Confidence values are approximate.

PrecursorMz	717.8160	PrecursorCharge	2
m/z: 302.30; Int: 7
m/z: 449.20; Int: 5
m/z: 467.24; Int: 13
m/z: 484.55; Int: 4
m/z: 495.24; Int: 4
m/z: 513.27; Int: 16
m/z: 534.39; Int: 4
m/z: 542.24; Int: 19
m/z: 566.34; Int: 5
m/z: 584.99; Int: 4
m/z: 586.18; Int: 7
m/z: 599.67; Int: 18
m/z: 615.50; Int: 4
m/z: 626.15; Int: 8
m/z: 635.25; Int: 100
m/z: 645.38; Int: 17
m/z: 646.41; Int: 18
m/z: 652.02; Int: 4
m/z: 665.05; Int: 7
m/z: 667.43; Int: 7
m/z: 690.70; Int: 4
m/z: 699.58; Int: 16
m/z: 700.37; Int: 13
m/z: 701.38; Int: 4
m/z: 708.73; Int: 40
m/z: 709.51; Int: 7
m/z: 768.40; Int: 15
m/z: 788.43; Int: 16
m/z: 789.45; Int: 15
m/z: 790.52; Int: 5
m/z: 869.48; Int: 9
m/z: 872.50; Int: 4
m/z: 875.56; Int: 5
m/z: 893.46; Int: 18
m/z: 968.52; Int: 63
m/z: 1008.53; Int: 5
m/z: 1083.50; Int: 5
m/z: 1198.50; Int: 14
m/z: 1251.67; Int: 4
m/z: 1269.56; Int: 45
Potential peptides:
* TPDLDPETVDDAF - 0.99
Formula: C62H91N13O26
Calculated mass: 1433.6198 Da
Precursor error: -1.7 ppm
Explained intensity: 47%
Cleavages seen: 8 of 12
Protein match: 72 kDa type IV collagenase (MMP2, P08253)
Position in protein: 132-144
Fragment assignments: 449.20 is y4-18, 467.24 is y4, 542.24 is b5, 566.34 is y5, 667.43 is y6, 708.73 is precursor-18(2+), 768.40 is b7, 869.48 is b8, 875.56 is y8-18, 893.46 is y8, 968.52 is b9, 1008.53 is y9, 1083.50 is b10, 1198.50 is b11, 1251.67 is b12-18, 1269.56 is b12

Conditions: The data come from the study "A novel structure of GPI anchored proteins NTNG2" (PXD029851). The sample was sourced from Homo sapiens. Enzyme: chymotrypsin. Instrument for these spectra: LTQ Orbitrap Velos. Low-resolution MS/MS; allow 0.5 m/z on fragment masses.